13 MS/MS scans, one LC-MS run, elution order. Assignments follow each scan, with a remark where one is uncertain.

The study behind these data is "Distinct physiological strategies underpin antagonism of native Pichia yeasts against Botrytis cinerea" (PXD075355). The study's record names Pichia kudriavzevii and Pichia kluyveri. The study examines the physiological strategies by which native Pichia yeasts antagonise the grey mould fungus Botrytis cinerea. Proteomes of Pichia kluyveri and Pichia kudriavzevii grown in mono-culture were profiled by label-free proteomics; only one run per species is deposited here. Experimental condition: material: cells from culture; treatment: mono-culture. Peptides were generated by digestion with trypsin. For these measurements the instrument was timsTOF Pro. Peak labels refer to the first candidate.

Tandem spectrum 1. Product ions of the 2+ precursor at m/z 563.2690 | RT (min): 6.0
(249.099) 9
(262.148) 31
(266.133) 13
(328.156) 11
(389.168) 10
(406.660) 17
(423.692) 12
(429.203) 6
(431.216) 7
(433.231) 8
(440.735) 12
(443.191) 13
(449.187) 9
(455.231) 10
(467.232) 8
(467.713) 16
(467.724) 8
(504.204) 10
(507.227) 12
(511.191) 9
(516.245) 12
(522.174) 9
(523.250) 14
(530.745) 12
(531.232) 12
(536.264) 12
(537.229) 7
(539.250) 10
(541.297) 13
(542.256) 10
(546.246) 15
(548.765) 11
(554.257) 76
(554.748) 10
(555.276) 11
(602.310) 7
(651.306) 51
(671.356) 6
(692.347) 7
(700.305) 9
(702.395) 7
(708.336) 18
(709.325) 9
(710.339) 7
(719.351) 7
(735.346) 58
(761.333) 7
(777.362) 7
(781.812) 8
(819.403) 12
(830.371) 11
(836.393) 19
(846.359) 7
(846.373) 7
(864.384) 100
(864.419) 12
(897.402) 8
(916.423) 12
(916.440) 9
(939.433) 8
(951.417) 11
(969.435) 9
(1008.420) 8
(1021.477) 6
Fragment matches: 262.15 [y2], 554.26 [y4], 651.31 [y5], 708.34 [y6], 864.42 [y7], 735.35 [b7], 864.38 [b8], 951.42 [b9], 537.23 [y4-NH3], 467.23 [y8-H2O^2], 467.72 [y8-NH3^2], 1021.48 [y9-NH3], 846.37 [b8-H2O], 423.69 [b8-H2O^2], 836.39 [a8], 554.75 [p-NH3^2]
Likeliest peptide: SSSRGPYESR
Assignment confidence: 95%
Lower-ranked matches: none

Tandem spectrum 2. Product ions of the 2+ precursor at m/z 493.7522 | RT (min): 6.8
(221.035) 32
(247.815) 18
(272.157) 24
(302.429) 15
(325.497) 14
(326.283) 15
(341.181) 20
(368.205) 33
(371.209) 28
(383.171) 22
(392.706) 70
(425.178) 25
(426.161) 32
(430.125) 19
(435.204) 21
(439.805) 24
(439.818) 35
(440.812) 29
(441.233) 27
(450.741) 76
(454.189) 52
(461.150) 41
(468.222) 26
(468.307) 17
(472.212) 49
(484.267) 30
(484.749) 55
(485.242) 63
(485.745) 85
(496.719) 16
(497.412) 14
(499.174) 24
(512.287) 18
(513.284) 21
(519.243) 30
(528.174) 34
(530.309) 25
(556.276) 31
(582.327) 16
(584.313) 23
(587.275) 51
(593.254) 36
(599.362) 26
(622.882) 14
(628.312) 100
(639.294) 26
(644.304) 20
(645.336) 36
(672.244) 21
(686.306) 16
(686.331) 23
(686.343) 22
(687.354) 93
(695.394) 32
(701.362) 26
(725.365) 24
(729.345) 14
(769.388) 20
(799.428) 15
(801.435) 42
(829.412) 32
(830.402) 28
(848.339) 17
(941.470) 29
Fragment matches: -
Likeliest peptide: no confident match

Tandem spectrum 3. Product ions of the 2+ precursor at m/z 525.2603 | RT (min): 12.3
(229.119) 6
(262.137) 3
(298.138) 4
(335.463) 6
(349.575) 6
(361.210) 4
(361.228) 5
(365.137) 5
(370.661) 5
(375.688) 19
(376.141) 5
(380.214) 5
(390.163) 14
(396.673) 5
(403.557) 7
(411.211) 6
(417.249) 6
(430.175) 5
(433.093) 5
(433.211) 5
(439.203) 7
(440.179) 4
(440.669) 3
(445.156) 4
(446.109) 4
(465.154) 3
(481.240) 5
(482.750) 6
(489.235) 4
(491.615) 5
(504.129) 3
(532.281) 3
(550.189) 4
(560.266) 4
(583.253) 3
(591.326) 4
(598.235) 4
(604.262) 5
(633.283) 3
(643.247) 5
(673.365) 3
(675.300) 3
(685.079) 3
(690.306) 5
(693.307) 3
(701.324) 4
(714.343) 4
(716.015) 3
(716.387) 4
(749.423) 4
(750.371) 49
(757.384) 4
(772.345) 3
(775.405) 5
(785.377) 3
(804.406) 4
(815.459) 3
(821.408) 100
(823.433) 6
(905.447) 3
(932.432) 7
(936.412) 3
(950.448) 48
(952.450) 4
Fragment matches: 361.21 [y3], 750.37 [y6], 375.69 [y6^2], 821.41 [y7], 411.21 [y7^2], 950.45 [y8], 229.12 [b2], 932.43 [y8-H2O], 489.24 [internal PEYV], 604.26 [internal PEYVD]
Likeliest peptide: VEAPEYVDK
Assignment confidence: 80%
Lower-ranked matches: none

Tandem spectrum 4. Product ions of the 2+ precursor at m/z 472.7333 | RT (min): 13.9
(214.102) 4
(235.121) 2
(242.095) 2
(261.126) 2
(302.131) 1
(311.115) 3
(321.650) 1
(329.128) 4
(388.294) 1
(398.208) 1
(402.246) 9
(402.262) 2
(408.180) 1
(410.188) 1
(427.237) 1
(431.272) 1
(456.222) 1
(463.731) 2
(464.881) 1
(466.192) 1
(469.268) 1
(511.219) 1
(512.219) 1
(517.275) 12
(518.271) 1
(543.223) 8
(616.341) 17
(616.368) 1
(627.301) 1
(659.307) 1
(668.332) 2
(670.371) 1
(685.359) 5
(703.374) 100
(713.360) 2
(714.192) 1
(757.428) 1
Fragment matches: -
Likeliest peptide: unknown

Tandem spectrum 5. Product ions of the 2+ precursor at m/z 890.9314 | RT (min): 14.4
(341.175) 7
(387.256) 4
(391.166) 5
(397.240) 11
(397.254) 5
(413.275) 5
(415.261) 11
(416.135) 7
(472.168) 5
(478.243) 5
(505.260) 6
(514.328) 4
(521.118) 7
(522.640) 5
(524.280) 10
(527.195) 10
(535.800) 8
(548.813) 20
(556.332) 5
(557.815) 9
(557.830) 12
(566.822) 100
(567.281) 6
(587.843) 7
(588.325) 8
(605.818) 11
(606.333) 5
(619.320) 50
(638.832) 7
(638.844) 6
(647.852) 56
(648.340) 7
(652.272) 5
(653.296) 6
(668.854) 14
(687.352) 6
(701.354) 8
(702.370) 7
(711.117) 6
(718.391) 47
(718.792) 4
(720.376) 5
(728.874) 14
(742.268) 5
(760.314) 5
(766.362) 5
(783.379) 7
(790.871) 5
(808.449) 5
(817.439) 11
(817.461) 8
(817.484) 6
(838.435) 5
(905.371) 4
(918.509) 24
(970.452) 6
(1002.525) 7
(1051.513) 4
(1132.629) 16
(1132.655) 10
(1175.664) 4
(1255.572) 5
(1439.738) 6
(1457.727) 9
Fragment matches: -
Likeliest peptide: none found

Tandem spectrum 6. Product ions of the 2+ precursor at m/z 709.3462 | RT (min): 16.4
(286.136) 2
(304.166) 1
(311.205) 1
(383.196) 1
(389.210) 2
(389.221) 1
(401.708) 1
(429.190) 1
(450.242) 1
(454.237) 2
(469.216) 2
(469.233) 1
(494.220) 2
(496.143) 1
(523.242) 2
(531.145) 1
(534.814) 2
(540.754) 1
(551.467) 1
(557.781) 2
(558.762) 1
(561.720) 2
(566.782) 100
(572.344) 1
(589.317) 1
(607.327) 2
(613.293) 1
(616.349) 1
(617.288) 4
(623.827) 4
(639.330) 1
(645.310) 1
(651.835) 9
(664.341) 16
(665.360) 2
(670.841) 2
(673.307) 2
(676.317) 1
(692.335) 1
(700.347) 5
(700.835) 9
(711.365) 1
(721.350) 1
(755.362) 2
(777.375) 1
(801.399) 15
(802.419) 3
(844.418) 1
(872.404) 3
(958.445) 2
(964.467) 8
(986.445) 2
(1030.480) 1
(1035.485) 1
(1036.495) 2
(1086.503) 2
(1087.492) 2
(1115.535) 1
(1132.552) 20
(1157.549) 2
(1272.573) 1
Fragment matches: -
Likeliest peptide: unassigned

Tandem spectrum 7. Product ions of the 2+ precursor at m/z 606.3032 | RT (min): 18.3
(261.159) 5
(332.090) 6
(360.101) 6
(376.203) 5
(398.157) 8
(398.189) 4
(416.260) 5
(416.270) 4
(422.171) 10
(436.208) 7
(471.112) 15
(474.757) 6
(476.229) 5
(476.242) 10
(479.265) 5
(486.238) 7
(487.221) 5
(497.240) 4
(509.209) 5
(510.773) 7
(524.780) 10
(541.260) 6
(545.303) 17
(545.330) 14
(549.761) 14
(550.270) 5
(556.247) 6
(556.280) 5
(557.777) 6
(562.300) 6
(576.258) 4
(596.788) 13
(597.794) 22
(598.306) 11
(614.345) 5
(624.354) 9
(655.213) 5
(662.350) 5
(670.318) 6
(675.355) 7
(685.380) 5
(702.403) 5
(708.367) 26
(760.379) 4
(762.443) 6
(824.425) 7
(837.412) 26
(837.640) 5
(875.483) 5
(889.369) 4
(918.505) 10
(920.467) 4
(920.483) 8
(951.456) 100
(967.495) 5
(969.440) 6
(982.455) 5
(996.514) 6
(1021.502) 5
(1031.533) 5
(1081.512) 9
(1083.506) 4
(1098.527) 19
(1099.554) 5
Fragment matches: 416.26 [y3], 545.30 [y4], 708.37 [y5], 837.41 [y6], 951.46 [y7], 476.23 [y7^2], 1098.53 [y8], 549.76 [y8^2], 261.16 [b2], 486.24 [b4-H2O], 487.22 [b4-NH3], 597.79 [p-NH3^2]
Likeliest peptide: LFNEYEQLR
Assignment confidence: 90%
Lower-ranked matches: none

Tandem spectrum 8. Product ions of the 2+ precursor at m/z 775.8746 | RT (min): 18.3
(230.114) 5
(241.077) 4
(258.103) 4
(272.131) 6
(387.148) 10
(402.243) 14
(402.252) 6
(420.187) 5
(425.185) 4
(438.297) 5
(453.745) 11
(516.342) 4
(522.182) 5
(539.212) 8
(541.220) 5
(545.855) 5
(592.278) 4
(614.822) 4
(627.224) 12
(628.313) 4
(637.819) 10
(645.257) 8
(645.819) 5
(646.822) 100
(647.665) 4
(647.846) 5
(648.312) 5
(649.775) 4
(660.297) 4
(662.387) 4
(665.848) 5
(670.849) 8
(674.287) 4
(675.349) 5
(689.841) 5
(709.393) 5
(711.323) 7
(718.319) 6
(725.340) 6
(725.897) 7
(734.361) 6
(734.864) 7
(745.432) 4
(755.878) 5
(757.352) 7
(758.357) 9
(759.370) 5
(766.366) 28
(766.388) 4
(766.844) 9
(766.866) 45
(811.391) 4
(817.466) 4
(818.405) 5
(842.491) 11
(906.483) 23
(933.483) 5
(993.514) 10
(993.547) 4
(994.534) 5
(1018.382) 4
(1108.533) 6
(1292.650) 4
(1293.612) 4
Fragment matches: -
Likeliest peptide: none found

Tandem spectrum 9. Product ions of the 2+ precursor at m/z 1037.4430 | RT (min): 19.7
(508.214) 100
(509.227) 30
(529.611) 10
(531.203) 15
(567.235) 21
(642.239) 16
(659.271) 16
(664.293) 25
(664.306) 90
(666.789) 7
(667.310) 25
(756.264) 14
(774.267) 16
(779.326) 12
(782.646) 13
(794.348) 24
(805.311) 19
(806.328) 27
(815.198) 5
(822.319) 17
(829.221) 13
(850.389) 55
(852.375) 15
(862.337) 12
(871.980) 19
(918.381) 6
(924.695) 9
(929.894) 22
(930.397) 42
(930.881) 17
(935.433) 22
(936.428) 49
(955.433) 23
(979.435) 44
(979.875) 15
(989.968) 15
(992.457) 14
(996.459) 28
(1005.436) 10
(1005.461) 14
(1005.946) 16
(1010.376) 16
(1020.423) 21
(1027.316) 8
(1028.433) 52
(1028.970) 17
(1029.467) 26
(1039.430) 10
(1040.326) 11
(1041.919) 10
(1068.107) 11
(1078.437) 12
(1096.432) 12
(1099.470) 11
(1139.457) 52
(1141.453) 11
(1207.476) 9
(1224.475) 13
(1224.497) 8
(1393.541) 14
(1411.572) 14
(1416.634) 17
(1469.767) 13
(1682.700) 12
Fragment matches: 508.21 [y4], 664.31 [y6], 850.39 [y7], 979.44 [y8], 1139.46 [y9], 929.89 [y15^2], 659.27 [b6], 935.43 [b8], 1224.50 [b10], 642.24 [b6-NH3], 805.31 [b7-NH3], 918.38 [b8-NH3], 1078.44 [b9-NH3], 1207.48 [b10-NH3], 1393.54 [b11-NH3], 1005.44 [p-CH4SO^2], 1028.43 [p-H2O^2], 930.40 [y15^2 iso1], 1005.95 [p-CH4SO^2 iso1]
Likeliest peptide: TNQNSNYLC(+57.02)EWGVDM(+15.99)AR
Assignment confidence: 90%
Lower-ranked matches: none

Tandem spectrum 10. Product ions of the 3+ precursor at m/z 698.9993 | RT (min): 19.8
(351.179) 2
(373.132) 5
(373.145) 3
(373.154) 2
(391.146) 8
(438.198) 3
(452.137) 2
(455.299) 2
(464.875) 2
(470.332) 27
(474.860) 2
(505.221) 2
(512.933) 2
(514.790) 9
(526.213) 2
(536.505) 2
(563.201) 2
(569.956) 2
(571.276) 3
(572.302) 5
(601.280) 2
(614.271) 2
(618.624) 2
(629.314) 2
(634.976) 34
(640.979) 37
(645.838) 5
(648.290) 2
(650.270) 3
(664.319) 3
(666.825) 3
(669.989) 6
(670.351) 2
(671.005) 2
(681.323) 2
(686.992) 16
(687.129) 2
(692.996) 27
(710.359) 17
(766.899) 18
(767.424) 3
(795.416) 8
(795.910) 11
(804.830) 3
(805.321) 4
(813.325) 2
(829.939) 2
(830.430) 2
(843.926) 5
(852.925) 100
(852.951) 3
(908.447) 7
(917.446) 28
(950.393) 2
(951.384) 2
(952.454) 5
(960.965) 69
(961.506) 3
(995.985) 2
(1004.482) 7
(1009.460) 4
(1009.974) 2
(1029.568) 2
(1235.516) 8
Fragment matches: -
Likeliest peptide: no reliable match

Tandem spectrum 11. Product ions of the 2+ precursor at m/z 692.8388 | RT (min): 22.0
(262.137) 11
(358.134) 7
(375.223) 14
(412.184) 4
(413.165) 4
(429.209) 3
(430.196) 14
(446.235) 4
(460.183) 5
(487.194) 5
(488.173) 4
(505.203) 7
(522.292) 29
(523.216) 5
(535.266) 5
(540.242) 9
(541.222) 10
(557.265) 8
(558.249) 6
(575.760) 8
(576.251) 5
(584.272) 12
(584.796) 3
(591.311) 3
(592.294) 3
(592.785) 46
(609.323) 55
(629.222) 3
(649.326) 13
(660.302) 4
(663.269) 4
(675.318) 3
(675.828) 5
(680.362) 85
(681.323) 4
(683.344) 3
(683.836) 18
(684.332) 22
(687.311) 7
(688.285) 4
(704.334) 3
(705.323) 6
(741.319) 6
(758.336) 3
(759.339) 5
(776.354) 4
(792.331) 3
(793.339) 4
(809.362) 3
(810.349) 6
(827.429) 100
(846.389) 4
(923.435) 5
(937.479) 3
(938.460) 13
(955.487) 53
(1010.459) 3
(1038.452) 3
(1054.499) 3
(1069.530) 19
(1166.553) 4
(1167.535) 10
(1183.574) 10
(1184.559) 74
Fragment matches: -
Likeliest peptide: unknown
Some peaks fit a peptide that may have been co-isolated: SLNNQFASFIDK, charge 2, m/z 692.35; its peaks: 375.22 [y3], 429.21 [b4], 522.29 [y4], 557.27 [b5], 609.32 [y5], 680.36 [y6], 704.33 [b6], 827.43 [y7], 955.49 [y8], 1069.53 [y9], 1183.57 [y10]

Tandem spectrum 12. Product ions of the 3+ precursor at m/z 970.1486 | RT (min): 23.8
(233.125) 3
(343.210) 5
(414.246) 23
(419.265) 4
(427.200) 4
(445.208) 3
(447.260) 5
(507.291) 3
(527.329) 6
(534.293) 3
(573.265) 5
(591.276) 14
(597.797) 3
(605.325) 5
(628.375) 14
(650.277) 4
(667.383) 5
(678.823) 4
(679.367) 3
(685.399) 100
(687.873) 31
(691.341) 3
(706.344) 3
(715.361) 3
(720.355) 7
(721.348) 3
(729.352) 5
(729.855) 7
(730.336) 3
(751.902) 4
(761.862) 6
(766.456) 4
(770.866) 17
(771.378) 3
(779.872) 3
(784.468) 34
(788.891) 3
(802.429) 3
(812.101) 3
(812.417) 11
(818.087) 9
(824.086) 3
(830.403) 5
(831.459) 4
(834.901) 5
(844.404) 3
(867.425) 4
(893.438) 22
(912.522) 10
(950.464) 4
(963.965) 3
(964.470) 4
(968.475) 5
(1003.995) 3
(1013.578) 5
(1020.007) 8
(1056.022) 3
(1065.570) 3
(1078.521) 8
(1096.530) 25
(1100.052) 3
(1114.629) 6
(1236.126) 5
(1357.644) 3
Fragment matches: -
Likeliest peptide: no confident match

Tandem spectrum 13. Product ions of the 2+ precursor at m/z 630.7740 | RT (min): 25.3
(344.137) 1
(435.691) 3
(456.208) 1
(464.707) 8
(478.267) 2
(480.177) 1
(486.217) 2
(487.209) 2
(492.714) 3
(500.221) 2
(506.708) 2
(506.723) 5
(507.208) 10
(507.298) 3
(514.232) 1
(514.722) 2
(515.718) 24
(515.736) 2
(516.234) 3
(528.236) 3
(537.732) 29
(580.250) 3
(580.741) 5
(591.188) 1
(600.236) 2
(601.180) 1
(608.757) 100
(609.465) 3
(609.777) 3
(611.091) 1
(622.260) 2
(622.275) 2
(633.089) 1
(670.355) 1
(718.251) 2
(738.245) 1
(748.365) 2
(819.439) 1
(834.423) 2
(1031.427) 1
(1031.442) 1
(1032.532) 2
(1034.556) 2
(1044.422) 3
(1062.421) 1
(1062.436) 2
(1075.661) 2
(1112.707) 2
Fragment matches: -
Likeliest peptide: not identified